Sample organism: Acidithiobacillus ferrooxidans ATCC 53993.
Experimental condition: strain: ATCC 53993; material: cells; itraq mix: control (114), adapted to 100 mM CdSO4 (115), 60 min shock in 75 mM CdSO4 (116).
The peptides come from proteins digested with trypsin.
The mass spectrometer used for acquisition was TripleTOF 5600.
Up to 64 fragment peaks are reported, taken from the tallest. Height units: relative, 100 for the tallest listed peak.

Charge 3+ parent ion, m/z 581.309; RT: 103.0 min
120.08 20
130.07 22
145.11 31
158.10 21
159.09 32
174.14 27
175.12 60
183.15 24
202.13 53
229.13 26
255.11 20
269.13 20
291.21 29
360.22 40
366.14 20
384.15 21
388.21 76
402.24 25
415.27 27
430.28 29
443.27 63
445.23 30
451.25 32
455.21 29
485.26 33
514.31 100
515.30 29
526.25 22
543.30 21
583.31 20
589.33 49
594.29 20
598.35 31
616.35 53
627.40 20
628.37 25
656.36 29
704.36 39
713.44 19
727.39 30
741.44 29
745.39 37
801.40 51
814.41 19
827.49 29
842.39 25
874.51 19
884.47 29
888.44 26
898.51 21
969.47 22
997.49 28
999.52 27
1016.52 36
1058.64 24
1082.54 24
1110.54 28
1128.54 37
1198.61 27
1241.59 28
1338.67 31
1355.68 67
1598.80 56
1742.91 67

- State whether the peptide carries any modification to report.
  Yes, namely an iTRAQ 4-plex tag on the N-terminus.

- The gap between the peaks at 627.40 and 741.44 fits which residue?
  The observed gap, 114.04, agrees with the residue mass of asparagine (N), 114.04.

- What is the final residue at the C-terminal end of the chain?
  Arginine, i.e. R.

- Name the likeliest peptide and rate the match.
    [iTRAQ4plex]-VAQALNLSPDELTAR	strong, 90%

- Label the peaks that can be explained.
  145.11 [cleaved tag]; 158.10 [y1-NH3+]; 175.12 [y1+]; 229.13 [y2-NH3+]; 443.27 [b3+]; 455.21 [int(PDEL)]; 514.31 [b4+]; 589.33 [y5+]; 627.40 [b5+]; 704.36 [y6+]; 741.44 [b6+]; 801.40 [y7+]; 888.44 [y8+]

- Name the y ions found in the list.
  y1, y5, y6, y7 and y8.

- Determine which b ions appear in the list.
  b3, b4, b5 and b6.